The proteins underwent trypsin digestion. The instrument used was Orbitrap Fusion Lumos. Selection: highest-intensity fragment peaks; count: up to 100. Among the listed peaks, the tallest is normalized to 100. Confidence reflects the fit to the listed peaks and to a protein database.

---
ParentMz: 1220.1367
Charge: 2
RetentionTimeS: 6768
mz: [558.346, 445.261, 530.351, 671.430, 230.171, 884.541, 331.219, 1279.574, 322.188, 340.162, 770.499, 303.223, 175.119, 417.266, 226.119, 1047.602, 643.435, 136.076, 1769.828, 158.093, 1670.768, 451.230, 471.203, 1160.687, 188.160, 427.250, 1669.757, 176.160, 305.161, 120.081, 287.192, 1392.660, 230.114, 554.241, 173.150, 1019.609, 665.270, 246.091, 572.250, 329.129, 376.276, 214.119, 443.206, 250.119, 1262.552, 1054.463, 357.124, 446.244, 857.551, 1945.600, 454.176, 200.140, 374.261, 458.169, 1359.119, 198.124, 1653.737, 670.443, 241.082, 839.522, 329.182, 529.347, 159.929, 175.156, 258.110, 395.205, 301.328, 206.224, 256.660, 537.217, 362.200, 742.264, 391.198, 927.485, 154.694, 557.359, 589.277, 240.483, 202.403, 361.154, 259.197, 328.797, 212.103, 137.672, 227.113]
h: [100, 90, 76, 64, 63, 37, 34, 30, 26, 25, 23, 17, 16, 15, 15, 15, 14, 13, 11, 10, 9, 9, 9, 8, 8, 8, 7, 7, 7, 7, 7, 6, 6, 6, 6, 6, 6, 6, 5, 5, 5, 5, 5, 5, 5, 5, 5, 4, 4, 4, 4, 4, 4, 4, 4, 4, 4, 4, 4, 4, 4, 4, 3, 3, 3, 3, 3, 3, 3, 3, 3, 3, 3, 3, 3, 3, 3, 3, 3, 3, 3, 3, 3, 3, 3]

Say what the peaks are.
mz,ion
175.119,y(1) +R
322.188,y(2) +F
451.230,y(3) +E
1054.463,y(8)
1279.574,y(10) +PQ
1392.660,y(11) +L
1669.757,y(13) +NY
331.219,b(1) +[+229.1629]-T
445.261,b(2) +N
558.346,b(3) +L
671.430,b(4) +I
770.499,b(5) +V
884.541,b(6) +N
1047.602,b(7) +Y
1160.687,b(8) +L
158.093,y(1)-NH3
305.161,y(2)-NH3
1262.552,y(10)-NH3
427.250,b(2)-H2O
303.223,a(1)
417.266,a(2)
530.351,a(3)
643.435,a(4)
1019.609,a(7)
198.124,int. PQ-CO
212.103,int. TQ-H2O
214.119,int. VN
226.119,int. PQ
230.114,int. TQ
246.091,int. NM
258.110,int. QE
340.162,int. PQN
361.154,int. MTQ
391.198,int. NYL
471.203,int. PQNM
572.250,int. PQNMT
120.081,immonium F
136.076,immonium Y
230.171,intact tag
1670.768,y(13) isotope

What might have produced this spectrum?
[+229.1629]-TNLIVNYLPQNMTQEEFR
ID confidence: almost certain

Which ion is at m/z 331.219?
m/z 331.219 represents b(1), namely the first residue (T), charge 1+.

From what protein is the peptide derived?
ELAV-like protein 4 (Elavl4, Q61701), residues 51 to 68.